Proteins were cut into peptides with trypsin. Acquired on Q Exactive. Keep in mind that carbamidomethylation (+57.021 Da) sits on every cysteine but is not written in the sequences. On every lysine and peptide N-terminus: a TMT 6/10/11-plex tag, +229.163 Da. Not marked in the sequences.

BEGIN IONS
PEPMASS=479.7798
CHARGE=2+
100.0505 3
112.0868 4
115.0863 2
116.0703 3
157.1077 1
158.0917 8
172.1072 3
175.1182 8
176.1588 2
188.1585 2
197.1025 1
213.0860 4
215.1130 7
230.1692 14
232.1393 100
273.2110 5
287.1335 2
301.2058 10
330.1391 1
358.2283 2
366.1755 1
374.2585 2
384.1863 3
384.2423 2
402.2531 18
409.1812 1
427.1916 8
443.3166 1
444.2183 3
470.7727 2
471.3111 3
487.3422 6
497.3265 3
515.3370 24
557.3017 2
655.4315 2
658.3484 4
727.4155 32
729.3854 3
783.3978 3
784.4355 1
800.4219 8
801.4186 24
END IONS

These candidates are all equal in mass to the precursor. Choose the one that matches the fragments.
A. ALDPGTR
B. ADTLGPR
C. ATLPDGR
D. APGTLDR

Answer: C

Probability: 95%
Marked peaks: 232.14 y2, 727.42 b5, 515.34 b3, 402.25 b2, 230.17 intact tag, 301.21 b1, 175.12 y1, 158.09 y1-NH3, 427.19 y4-NH3, 215.11 y2-NH3, 487.34 a3, 273.21 a1, 112.09 immonium R-NH3, 213.09 internal-PD, 658.35 y6, 444.22 y4, 497.33 b3-H2O, 374.26 a2, 384.24 b2-H2O, 557.30 y5, 470.77 parent-H2O++, 330.14 y3-NH3, 784.44 b6, 157.11 y1-H2O